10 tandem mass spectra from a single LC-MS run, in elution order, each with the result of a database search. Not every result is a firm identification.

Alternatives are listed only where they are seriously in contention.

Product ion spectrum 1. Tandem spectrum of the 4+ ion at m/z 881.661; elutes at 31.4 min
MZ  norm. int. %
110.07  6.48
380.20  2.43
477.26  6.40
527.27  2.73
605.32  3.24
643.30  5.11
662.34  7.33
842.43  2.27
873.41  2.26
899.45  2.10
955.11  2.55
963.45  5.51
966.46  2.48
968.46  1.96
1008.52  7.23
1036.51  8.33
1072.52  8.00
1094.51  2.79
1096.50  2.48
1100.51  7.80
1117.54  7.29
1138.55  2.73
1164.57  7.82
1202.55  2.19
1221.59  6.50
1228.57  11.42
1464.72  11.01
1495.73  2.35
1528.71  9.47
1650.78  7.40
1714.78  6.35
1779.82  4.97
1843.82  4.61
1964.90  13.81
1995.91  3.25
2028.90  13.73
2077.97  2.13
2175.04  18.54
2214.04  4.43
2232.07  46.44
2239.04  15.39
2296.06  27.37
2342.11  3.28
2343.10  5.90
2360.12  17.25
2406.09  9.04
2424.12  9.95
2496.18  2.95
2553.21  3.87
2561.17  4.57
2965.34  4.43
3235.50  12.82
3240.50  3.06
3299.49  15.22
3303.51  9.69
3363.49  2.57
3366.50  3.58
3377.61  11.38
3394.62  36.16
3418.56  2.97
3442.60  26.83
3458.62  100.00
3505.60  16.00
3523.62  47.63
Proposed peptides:
  (+304.21)-GDQGPM(+15.99)GHQGPIGQEGEP(+15.99)GRP(+15.99)GSP(+15.99)GLP(+15.99)GM(+15.99)P(+15.99)GR (uncertain, 40%)
  another sequence or form (uncertain, 60%)
Peaks accounted for:
1202.55  y12
1528.71  y15
1714.78  y17
1843.82  y18
2028.90  y20
2239.04  y22
2296.06  y23
2424.12  y24
2561.17  y25
873.41  y26^3
477.26  b2
605.32  b3
662.34  b4
963.45  b7
1100.51  b8
1228.57  b9
643.30  b10^2
1495.73  b12
1995.91  b17
1138.55  y12-CH4SO
1464.72  y15-CH4SO
1650.78  y17-CH4SO
1779.82  y18-CH4SO
1964.90  y20-CH4SO
2175.04  y22-CH4SO
2232.07  y23-CH4SO
2360.12  y24-CH4SO
2406.09  y24-H2O
842.43  b6-CH4SO
899.45  b7-CH4SO
1036.51  b8-CH4SO
1164.57  b9-CH4SO
1221.59  b10-CH4SO
1072.52  a8
3523.62  precursor
110.07  Imm-H

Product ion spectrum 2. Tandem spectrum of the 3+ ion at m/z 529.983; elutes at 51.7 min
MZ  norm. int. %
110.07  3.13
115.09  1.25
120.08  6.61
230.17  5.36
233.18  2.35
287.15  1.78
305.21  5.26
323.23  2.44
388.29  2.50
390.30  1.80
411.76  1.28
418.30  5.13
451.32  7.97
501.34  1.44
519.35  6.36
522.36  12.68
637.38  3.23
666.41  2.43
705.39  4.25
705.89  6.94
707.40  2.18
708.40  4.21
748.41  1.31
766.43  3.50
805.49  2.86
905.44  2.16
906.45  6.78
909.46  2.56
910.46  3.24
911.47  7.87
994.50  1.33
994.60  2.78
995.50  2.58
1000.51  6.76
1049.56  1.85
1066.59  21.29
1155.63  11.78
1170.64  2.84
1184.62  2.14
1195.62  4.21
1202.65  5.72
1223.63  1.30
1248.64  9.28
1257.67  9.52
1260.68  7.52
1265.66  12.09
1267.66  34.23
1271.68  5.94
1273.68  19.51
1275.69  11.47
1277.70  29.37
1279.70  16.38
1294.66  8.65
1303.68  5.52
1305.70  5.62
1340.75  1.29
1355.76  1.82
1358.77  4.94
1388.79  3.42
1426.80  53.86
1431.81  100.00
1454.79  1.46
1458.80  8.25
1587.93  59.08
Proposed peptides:
  (+304.21)-LTFREN(+0.98)AK(+304.21) (probable, 90%)
PTMs: a TMTpro tag on the N-terminus, deamidation on N6 and a TMTpro tag on K8
Chemical formula: C59[13C]14H120N14[15N]4O20
Peaks accounted for:
451.32  y1
522.36  y2
637.38  y3
766.43  y4
1170.64  y7
418.30  b1
519.35  b2
666.41  b3
411.76  b4^2
1066.59  b6
748.41  y4-H2O
501.34  b2-H2O
805.49  b4-NH3
1049.56  b6-NH3
390.30  a1
1587.93  precursor
120.08  Imm-F
305.21  whole tag

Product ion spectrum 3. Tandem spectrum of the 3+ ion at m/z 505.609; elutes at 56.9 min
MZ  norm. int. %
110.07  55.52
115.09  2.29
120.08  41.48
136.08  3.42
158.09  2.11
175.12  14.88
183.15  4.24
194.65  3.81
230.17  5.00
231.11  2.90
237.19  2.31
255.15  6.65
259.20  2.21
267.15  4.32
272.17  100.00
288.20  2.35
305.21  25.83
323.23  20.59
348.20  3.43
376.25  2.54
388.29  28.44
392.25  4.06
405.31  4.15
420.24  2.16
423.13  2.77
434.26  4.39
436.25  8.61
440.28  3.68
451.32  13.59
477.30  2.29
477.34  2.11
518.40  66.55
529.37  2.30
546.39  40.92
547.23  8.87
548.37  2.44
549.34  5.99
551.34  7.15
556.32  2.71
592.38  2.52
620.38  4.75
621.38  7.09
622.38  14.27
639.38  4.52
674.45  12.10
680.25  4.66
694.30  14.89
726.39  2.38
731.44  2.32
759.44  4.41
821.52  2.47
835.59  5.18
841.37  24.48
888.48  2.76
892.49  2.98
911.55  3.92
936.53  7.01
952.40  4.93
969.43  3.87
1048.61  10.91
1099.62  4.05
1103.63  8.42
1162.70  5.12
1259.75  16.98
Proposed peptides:
  K(+304.21)LQFFC(+57.02)DPR (probable, 90%)
PTMs: a TMTpro tag on K1 and carbamidomethylation on C6
Chemical formula: C63[13C]7H108N16[15N]2O17S
Peaks accounted for:
175.12  y1
272.17  y2
547.23  y4
694.30  y5
841.37  y6
969.43  y7
546.39  b2
674.45  b3
821.52  b4
158.09  y1-NH3
255.15  y2-NH3
952.40  y7-NH3
529.37  b2-NH3
405.31  a1
518.40  a2
423.13  internal-FC(+57.02)D
120.08  Imm-F
305.21  whole tag

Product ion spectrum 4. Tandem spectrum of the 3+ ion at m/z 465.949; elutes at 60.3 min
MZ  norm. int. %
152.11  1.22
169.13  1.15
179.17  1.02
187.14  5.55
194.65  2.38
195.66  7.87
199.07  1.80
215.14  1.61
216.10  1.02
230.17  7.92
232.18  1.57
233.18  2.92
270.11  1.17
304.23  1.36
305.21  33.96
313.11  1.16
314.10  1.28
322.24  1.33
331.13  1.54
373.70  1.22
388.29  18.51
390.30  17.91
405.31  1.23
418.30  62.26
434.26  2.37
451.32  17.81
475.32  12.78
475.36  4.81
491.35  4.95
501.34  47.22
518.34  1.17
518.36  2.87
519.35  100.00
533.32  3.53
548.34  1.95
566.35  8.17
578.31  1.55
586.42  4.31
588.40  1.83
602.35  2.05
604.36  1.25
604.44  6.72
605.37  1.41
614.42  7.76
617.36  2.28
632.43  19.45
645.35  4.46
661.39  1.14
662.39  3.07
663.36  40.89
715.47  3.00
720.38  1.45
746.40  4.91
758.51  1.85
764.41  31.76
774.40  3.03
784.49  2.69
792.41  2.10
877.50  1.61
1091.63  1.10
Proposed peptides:
  (+304.21)-ITITN(-17.03)DK(+304.21) (favoured, 75%)
  another sequence or form (outside chance, 25%)
Peaks accounted for:
451.32  y1
566.35  y2
663.36  y3
764.41  y4
877.50  y5
418.30  b1
519.35  b2
632.43  b3
548.34  y2-H2O
645.35  y3-H2O
746.40  y4-H2O
373.70  y4-H2O^2
501.34  b2-H2O
614.42  b3-H2O
715.47  b4-H2O
390.30  a1
491.35  a2
604.44  a3
187.14  internal-TI-CO
199.07  internal-TN(-17.03)
215.14  internal-TI
314.10  internal-TN(-17.03)D
305.21  whole tag

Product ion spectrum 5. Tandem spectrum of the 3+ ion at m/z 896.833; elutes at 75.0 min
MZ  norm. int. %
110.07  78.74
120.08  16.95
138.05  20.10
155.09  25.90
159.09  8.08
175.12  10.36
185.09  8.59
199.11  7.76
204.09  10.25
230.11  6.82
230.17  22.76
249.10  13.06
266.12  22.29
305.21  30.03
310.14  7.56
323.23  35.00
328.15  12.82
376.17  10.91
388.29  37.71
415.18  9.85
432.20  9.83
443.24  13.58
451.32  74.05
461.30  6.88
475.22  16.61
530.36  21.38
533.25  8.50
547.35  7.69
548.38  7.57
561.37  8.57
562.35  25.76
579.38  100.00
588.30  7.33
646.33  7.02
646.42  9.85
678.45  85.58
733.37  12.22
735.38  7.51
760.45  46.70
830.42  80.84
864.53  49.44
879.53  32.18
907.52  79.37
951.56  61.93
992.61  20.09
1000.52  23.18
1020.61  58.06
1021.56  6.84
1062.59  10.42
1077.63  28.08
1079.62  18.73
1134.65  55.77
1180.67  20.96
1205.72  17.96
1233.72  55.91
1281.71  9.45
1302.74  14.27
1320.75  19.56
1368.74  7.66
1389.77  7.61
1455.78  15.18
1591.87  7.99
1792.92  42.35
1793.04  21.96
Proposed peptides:
  K(+304.21)PTEFIGGVSSTTQSWVQK(+304.21) (secure, 99%)
PTMs: a TMTpro tag on K1 and a TMTpro tag on K19
Chemical formula: C109[13C]14H196N26[15N]4O36
Peaks accounted for:
451.32  y1
579.38  y2
678.45  y3
864.53  y4
951.56  y5
1079.62  y6
1180.67  y7
1281.71  y8
1368.74  y9
1455.78  y10
530.36  b2
760.45  b4
907.52  b5
1020.61  b6
1077.63  b7
1134.65  b8
1233.72  b9
1320.75  b10
561.37  y2-H2O
562.35  y2-NH3
1062.59  y6-NH3
1302.74  b10-H2O
1389.77  b11-H2O
1591.87  b13-H2O
879.53  a5
992.61  a6
1205.72  a9
199.11  internal-PT
230.11  internal-TQ
310.14  internal-PTE-H2O
328.15  internal-PTE
475.22  internal-PTEF
588.30  internal-PTEFI
120.08  Imm-F
159.09  Imm-W
305.21  whole tag

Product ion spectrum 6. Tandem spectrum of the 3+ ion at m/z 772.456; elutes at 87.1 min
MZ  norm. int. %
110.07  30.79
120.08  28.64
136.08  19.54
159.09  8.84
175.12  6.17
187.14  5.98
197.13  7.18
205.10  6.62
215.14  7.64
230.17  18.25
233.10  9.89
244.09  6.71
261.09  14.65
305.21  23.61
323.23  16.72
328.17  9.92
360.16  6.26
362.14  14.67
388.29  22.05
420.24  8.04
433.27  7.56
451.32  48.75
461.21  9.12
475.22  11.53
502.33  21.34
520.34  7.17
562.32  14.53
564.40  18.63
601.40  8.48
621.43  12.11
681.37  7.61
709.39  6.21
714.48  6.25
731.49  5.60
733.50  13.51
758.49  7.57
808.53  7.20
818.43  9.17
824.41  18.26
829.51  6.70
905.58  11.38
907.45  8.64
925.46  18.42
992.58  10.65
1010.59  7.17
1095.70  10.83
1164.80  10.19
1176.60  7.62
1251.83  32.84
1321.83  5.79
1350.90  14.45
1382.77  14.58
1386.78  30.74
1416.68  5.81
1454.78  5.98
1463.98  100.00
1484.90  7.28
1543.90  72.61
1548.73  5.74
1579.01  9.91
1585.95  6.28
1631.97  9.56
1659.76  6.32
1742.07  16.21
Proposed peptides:
  ITMEVYDLVSK(+304.21)PAIK(+304.21) (secure, 99%)
PTMs: a TMTpro tag on K11 and a TMTpro tag on K15
Chemical formula: C94[13C]14H181N19[15N]4O29S
Peaks accounted for:
451.32  y1
564.40  y2
1164.80  y5
1251.83  y6
1350.90  y7
1463.98  y8
1579.01  y9
1742.07  y10
215.14  b2
475.22  b4
714.48  y4-H2O
197.13  b2-H2O
328.17  b3-H2O
187.14  a2
360.16  internal-MEV
362.14  internal-TME
461.21  internal-TMEV
601.40  internal-K(+304.21)PA
136.08  Imm-Y
305.21  whole tag

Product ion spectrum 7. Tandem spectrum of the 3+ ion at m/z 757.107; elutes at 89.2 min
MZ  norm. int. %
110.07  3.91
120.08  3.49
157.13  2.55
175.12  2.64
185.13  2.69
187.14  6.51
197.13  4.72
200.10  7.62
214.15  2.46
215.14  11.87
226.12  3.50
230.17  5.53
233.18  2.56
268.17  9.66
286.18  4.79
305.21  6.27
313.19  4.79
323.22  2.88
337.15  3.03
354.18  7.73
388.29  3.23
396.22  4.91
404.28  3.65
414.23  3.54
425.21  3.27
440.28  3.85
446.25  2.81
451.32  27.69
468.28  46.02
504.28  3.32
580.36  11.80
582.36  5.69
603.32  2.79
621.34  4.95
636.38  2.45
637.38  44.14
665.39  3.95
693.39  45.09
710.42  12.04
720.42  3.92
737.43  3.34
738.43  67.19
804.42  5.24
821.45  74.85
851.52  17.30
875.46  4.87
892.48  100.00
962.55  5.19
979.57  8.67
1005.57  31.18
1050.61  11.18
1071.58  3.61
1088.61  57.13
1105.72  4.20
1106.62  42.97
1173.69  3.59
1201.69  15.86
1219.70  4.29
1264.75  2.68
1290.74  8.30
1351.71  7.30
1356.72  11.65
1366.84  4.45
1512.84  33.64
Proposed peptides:
  (+304.21)-YPQQAITIAQITGEK(+304.21) (secure, 99%)
PTMs: a TMTpro tag on the N-terminus and a TMTpro tag on K15
Chemical formula: C90[13C]14H171N21[15N]4O30
Peaks accounted for:
451.32  y1
580.36  y2
637.38  y3
738.43  y4
851.52  y5
979.57  y6
1050.61  y7
582.36  y8^2
1264.75  y9
468.28  b1
693.39  b3
821.45  b4
892.48  b5
1005.57  b6
1106.62  b7
1219.70  b8
1290.74  b9
720.42  y4-H2O
962.55  y6-NH3
804.42  b4-NH3
875.46  b5-NH3
1088.61  b7-H2O
1201.69  b8-H2O
440.28  a1
665.39  a3
157.13  internal-AI-CO
185.13  internal-AI
187.14  internal-IT-CO
197.13  internal-IT-H2O
200.10  internal-QA
215.14  internal-IT
226.12  internal-PQ
268.17  internal-AIT-H2O
286.18  internal-AIT
313.19  internal-QAI
354.18  internal-PQQ
414.23  internal-QAIT
425.21  internal-PQQA
305.21  whole tag

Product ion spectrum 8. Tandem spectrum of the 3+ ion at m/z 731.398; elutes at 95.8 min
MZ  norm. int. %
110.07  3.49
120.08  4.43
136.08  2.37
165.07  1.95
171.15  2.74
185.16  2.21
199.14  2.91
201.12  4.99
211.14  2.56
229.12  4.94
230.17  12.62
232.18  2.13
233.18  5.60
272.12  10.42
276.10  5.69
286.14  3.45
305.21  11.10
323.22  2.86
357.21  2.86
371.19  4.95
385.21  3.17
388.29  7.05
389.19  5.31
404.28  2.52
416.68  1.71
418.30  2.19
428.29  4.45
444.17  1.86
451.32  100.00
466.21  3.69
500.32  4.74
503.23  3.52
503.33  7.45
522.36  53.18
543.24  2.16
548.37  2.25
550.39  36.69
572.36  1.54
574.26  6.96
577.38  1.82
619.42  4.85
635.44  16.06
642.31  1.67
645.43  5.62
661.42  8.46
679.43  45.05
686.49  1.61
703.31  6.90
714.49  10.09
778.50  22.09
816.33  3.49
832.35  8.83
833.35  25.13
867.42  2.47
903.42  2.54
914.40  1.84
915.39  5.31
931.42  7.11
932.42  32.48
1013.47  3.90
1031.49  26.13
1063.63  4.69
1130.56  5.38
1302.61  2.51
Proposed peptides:
  M(+15.99)QINAEEVVVGDLVEVK(+304.21) (secure, 99%)
PTMs: oxidation on M1 and a TMTpro tag on K17
Chemical formula: C89[13C]7H163N21[15N]2O32S
Peaks accounted for:
451.32  y1
550.39  y2
679.43  y3
778.50  y4
1063.63  y7
276.10  b2
389.19  b3
503.23  b4
574.26  b5
703.31  b6
832.35  b7
931.42  b8
661.42  y3-H2O
867.42  b8-CH4SO
914.40  b8-NH3
1013.47  b9-NH3
903.42  a8
171.15  internal-VV-CO
199.14  internal-VV
201.12  internal-EV-CO
229.12  internal-EV
272.12  internal-VGD
286.14  internal-GDL
371.19  internal-VVGD
385.21  internal-VGDL
444.17  internal-NAEE
305.21  whole tag

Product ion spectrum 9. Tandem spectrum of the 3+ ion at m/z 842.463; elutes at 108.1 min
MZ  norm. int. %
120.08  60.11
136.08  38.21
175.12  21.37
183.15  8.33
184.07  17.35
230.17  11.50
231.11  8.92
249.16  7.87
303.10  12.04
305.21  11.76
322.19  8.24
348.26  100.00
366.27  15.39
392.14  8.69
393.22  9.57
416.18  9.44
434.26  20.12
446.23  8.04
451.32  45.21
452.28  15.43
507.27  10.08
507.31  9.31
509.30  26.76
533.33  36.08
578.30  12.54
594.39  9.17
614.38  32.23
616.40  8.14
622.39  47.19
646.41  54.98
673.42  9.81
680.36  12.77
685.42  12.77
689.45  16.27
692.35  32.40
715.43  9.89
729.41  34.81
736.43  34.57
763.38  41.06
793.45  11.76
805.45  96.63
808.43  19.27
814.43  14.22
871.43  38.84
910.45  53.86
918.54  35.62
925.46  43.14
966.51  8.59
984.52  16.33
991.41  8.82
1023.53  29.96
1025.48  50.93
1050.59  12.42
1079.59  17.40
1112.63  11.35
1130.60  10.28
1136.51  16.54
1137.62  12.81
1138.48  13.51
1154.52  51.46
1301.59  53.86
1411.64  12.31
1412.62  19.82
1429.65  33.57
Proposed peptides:
  (+304.21)-EVIC(+47.98)QVLYLGNVIDYK(+304.21) (probable, 90%)
PTMs: a TMTpro tag on the N-terminus, trioxidation on C4 and a TMTpro tag on K16
Chemical formula: C102[13C]14H187N21[15N]4O34S
Peaks accounted for:
451.32  y1
614.38  y2
729.41  y3
1112.63  y7
434.26  b1
533.33  b2
646.41  b3
925.46  b5
1137.62  b7
136.08  Imm-Y
305.21  whole tag

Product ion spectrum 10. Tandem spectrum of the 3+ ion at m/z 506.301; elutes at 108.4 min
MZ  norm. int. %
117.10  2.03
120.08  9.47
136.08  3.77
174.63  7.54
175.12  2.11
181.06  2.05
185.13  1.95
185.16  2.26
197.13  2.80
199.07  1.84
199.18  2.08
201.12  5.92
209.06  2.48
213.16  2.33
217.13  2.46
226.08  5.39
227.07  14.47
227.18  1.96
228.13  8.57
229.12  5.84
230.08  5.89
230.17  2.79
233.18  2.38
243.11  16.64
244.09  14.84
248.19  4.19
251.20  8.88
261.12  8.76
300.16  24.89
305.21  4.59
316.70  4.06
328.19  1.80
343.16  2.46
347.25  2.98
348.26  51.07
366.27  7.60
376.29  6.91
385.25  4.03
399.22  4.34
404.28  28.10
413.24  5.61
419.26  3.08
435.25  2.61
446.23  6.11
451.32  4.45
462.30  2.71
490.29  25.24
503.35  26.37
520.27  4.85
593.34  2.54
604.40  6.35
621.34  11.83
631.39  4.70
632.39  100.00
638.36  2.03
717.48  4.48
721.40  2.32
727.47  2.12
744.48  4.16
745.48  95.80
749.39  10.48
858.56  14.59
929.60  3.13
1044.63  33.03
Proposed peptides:
  (+304.21)-VVELLADIVQN (secure, 99%)
PTMs: a TMTpro tag on the N-terminus
Chemical formula: C62[13C]7H118N14[15N]2O21
Peaks accounted for:
261.12  y2
404.28  b1
503.35  b2
632.39  b3
745.48  b4
858.56  b5
929.60  b6
1044.63  b7
243.11  y2-H2O
244.09  y2-NH3
343.16  y3-NH3
727.47  b4-H2O
376.29  a1
604.40  a3
717.48  a4
185.13  internal-LA
185.16  internal-IV-CO
199.18  internal-LL-CO
201.12  internal-VE-CO
213.16  internal-IV
227.18  internal-LL
228.13  internal-VQ
229.12  internal-VE
300.16  internal-LAD
328.19  internal-DIV
399.22  internal-ADIV
413.24  internal-LLAD
305.21  whole tag

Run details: The sample under study is from Rattus norvegicus. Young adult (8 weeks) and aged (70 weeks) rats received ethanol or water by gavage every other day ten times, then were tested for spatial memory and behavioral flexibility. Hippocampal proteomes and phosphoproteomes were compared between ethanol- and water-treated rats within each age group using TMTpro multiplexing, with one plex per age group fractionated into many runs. The proteins were cleaved with trypsin. Spectrometer: Q Exactive HF.